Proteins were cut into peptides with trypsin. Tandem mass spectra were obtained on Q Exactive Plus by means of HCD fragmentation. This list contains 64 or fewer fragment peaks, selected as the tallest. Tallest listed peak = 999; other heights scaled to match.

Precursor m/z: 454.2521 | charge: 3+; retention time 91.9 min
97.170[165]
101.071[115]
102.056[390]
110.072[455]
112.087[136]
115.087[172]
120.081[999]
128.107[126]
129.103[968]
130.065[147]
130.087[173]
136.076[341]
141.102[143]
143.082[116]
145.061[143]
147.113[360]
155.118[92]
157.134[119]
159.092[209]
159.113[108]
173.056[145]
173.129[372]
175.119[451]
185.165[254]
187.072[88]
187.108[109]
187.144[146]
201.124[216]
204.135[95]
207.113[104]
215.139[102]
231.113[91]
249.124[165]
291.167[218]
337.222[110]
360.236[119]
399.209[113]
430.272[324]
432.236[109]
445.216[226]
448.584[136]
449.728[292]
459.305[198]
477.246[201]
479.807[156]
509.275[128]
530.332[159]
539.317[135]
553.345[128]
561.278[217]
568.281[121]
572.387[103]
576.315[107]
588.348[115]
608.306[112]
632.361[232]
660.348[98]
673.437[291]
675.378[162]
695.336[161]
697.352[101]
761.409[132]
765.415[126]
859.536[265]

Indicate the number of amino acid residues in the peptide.
13 residues.

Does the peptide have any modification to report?
No modifications to list.

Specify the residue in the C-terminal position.
Arginine, symbol R.

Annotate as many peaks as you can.
| m/z | ion |
|---|---|
| 175.12 | y1 |
| 360.24 | y3 |
| 459.31 | y4 |
| 572.39 | y5 |
| 673.44 | y6 |
| 337.22 | y6++ |
| 859.54 | y8 |
| 430.27 | y8++ |
| 479.81 | y9++ |
| 530.33 | y10++ |
| 173.06 | b2 |
| 145.06 | a2 |
| 102.06 | Imm-E |
| 112.09 | Imm-R-NH3 |

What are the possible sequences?
1. DGETVSVTLVGKR: near certain, 99%

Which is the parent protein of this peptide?
FI04003p (CG1371-RA, B9EQR0), residues 899 to 911; the same sequence is also encoded elsewhere (other genes: 2).

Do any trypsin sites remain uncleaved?
1 (after K12).